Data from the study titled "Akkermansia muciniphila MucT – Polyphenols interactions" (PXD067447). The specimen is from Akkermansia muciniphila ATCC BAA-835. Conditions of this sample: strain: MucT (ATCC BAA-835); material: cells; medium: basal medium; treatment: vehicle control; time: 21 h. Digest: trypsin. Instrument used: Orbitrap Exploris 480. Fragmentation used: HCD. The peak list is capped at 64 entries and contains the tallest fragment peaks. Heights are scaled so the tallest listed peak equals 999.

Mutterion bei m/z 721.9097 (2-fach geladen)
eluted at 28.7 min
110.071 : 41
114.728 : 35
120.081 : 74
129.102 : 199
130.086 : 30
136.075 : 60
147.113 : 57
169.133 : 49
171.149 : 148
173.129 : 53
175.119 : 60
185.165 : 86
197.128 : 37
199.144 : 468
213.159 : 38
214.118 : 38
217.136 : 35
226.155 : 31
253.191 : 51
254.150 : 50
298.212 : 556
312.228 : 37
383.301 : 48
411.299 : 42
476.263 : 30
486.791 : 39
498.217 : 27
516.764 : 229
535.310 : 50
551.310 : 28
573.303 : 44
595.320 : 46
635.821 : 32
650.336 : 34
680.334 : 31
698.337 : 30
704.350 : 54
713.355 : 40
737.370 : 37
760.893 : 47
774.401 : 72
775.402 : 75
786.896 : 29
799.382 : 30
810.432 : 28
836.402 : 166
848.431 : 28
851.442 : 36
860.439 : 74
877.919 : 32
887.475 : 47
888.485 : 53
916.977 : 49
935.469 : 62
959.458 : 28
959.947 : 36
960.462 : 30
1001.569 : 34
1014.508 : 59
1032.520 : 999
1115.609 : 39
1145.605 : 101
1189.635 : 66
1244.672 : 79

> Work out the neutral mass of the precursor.
1441.805 Da; that is (m/z − 1.00728) times 2.

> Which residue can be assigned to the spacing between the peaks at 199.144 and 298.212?
Observed 99.068, residue mass 99.068, matched to valine (V).

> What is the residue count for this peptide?
Length: 14 residues.

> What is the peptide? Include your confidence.
  VVVIPVGEDSLTSK: 99%

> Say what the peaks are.
129.102 -> y1-H2O | 130.086 -> y1-NH3 | 147.113 -> y1 | 169.133 -> internal-PV-CO | 171.149 -> a2 | 185.165 -> internal-VI-CO | 197.128 -> internal-PV | 199.144 -> b2 | 213.159 -> internal-VI | 254.150 -> internal-PVG | 298.212 -> b3 | 312.228 -> internal-VVI | 383.301 -> a4 | 411.299 -> b4 | 498.217 -> internal-PVGED | 516.764 -> y10++ | 535.310 -> y5 | 573.303 -> y11++ | 650.336 -> y6 | 836.402 -> y8 | 935.469 -> y9 | 1014.508 -> y10-H2O | 1032.520 -> y10 | 1145.605 -> y11 | 1244.672 -> y12

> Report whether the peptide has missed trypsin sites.
None.

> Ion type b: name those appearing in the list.
b2, b3 and b4.

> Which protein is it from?
NfeD-like C-terminal domain-containing protein (Amuc_1624, B2UM00), residues 32 to 45.